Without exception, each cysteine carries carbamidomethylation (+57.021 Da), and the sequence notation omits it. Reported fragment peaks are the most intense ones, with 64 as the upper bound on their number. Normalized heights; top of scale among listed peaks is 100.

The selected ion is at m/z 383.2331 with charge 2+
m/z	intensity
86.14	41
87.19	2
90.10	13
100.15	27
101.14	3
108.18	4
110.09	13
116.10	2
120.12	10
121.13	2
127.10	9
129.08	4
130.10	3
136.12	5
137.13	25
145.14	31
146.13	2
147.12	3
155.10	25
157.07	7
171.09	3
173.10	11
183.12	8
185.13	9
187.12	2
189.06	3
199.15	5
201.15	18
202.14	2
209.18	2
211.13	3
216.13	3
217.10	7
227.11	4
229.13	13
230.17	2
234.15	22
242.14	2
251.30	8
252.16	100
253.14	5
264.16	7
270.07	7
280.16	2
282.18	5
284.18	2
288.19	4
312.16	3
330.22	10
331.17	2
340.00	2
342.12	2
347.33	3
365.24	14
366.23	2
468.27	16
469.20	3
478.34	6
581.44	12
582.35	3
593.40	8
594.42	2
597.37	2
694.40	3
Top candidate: ATDILPK[Label:13C(6)15N(2)] (0.99)
Chemical formula: C28[13C]6H60N6[15N]2O11 | Calculated monoisotopic mass: 764.4524 Da | Error: -0.9 ppm | Explained intensity: 52% | Bond coverage: 5 of 6 | Organism: Homo sapiens | Precursor neutral mass: 764.452 Da
Ions assigned:
m/z 252.16: y2
m/z 365.24: y3
m/z 478.34: y4
m/z 593.40: y5
m/z 694.40: y6
m/z 173.10: b2
m/z 288.19: b3
m/z 137.13: y1-18
m/z 234.15: y2-18
m/z 347.33: y3-18
m/z 270.07: b3-18
m/z 145.14: a2
m/z 155.10: y1 or b2-18
m/z 86.14: L/I immonium
m/z 366.23: y3+i
m/z 594.42: y5+i

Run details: organism=Homo sapiens. Spectra were acquired on Orbitrap Fusion. Low-resolution MS/MS; allow 0.5 m/z on fragment masses.